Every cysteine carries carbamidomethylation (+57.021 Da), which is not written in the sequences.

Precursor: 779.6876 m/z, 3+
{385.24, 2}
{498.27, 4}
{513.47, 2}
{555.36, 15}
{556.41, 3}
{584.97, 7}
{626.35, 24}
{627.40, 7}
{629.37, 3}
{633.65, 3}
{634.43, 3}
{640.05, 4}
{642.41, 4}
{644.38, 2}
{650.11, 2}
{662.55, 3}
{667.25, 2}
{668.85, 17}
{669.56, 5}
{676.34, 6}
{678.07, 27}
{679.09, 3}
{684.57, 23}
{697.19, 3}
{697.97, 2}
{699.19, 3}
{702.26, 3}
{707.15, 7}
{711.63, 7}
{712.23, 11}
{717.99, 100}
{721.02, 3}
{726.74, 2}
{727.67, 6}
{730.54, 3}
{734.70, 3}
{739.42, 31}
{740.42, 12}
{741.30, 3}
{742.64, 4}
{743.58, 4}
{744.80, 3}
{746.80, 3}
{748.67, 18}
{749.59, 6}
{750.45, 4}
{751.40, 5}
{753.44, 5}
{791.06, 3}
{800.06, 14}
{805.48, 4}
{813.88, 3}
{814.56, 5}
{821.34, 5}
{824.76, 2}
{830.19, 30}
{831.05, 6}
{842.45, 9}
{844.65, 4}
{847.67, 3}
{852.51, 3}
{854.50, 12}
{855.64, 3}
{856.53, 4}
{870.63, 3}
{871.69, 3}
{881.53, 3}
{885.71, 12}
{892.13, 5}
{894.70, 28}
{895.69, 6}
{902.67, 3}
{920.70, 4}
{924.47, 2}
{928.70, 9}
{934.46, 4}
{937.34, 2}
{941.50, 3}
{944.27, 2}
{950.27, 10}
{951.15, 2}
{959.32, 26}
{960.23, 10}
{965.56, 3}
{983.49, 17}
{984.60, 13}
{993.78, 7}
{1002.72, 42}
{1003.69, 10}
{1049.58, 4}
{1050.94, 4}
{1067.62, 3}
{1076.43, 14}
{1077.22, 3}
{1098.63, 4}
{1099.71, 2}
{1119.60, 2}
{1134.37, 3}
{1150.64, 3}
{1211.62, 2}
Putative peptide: ADFSEEYKRLDEDLAGYCR - secure, 99%
Elemental formula: C100H149N27O36S; Precursor mass error: +1.3 ppm; Bond coverage: 15 of 18; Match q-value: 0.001; Protein's organism: Rattus norvegicus; Observed mass: 2336.041 Da
Peak identities:
| m/z | ion |
|---|---|
| 717.99 | y17^3 |
| 1002.72 | y16^2 |
| 739.42 | y6 |
| 830.19 | y13^2 |
| 894.70 | y14^2 |
| 678.07 | b11^2 |
| 959.32 | y15^2 |
| 626.35 | y5 |
| 684.57 | y11^2 |
| 748.67 | y12^2 |
| 983.49 | y8 |
| 668.85 | b11-H2O^2 or y16^3 |
| 555.36 | y4 |
| 800.06 | b13^2 |
| 1076.43 | y17^2 |
| 984.60 | y8 M+1 |
| 740.42 | y6 M+1 |
| 854.50 | y7 |
| 885.71 | y14-H2O^2 |
| 950.27 | y15-H2O^2 |
| 842.45 | b7 |
| 627.40 | y5 M+1 |
| 498.27 | y3 |
| 1098.63 | y9 |
| 556.41 | y4 M+1 |
| 855.64 | y7 M+1 |
| 1211.62 | y10 |
| 1099.71 | y9 M+1 |

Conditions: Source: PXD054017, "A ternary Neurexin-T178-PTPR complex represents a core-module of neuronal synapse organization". Species listed for the study: Mus musculus and Rattus norvegicus. The sample: material: brain membrane fraction; treatment: affinity purification with anti-GRM4; method: Orbitrap Elite, CID top10. enzyme=trypsin. Dissociation method: CID. Expect fragment mass errors of up to 0.5 m/z.